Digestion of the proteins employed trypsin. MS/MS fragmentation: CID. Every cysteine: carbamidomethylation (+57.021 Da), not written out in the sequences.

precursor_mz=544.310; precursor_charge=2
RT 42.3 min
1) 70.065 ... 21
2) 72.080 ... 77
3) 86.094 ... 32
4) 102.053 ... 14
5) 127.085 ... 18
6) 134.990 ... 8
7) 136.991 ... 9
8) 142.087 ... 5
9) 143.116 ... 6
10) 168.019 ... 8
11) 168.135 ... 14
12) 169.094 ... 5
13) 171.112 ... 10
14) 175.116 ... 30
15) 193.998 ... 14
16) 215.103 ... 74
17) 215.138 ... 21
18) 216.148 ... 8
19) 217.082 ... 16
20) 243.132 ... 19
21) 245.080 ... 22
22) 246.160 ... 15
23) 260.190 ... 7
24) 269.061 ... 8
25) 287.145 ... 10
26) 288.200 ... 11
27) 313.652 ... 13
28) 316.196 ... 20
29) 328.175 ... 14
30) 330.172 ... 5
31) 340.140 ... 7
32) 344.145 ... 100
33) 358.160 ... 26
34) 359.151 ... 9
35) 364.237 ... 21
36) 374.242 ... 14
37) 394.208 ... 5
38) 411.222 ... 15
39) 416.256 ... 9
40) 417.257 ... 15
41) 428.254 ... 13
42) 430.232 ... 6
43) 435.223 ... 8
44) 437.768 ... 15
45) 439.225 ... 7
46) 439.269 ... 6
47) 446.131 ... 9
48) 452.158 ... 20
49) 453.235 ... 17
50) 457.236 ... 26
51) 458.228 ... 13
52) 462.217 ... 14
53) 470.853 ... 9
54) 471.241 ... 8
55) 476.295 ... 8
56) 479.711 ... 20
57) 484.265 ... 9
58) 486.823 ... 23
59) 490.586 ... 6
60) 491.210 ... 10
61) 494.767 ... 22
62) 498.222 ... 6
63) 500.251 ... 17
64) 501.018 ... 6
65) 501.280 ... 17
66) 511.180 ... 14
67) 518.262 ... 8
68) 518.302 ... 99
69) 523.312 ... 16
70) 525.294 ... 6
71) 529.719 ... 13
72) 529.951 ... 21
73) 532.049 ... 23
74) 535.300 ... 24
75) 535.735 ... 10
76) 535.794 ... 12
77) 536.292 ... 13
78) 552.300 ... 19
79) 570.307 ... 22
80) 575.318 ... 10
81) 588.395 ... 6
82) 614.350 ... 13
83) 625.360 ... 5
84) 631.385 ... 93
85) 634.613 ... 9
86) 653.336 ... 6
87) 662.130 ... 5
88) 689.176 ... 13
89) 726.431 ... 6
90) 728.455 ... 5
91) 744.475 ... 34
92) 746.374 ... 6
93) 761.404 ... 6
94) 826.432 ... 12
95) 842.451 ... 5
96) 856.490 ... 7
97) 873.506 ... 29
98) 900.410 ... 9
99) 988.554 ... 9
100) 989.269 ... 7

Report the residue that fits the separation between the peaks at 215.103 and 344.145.
gap=129.042; residue=glutamate (E); residue mass=129.043

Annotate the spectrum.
{"immonium V": 72.080, "immonium L/I": 86.094, "immonium E": 102.053, "y1": 175.116, "b2": 215.103, "internal-LT": 215.138, "internal-EL": 243.132, "y2": 246.160, "y5^2+": 316.196, "b3": 344.145, "internal-DEL": 358.160, "y3": 417.257, "y7-H2O^2+": 428.254, "b4-H2O": 439.225, "b4": 457.236, "internal-DELL": 471.241, "y8^2+": 494.767, "y4-NH3": 501.280, "y4": 518.302, "precursor-H2O^2+": 535.300, "precursor-NH3^2+": 535.794, "precursor-NH3^2+ M+1": 536.292, "b5-H2O": 552.300, "b5": 570.307, "y5-NH3": 614.350, "y5": 631.385, "y6": 744.475, "b7": 842.451, "y7-NH3": 856.490, "y7": 873.506, "y8": 988.554}

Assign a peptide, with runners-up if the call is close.
VDELLTK(+43.01)AR
P(correct): 0.85

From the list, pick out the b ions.
b2, b3, b4, b5 and b7.

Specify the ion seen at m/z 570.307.
For m/z 570.307, the assignment is b5: the first 5 residues (VDELL), charge 1+.